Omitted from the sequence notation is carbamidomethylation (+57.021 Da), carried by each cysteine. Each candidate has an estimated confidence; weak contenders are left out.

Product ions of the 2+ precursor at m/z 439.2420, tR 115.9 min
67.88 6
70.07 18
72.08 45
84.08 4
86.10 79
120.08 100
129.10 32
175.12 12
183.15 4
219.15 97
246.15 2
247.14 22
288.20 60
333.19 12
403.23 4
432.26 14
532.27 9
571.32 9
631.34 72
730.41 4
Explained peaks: 175.12 y_1 +R; 288.20 y_2 +L; 403.23 y_3 +D; 532.27 y_4 +E; 631.34 y_5 +V; 730.41 y_6 +V; 247.14 b_2 +FV; 219.15 a_2; 72.08 immonium V; 86.10 immonium L/I; 120.08 immonium F
Ranking:
- FVVEDLR 99%
Modified residues: none | Formula: C40H64N10O12 | Precursor mass error: -1.2 ppm | Backbone bonds with an ion: 6 of 6 | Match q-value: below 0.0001 | Measured neutral mass: 876.469 Da

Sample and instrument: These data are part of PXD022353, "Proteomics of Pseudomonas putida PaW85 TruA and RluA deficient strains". The sample was obtained from Pseudomonas putida KT2440. Conditions of this sample: strain: PaW85 (KT2440 isogenic); material: whole cells; genotype: truA deletion; medium: M9 glucose + casamino acids; time: mid-log phase. The proteins underwent trypsin digestion. These spectra were measured on LTQ Orbitrap XL.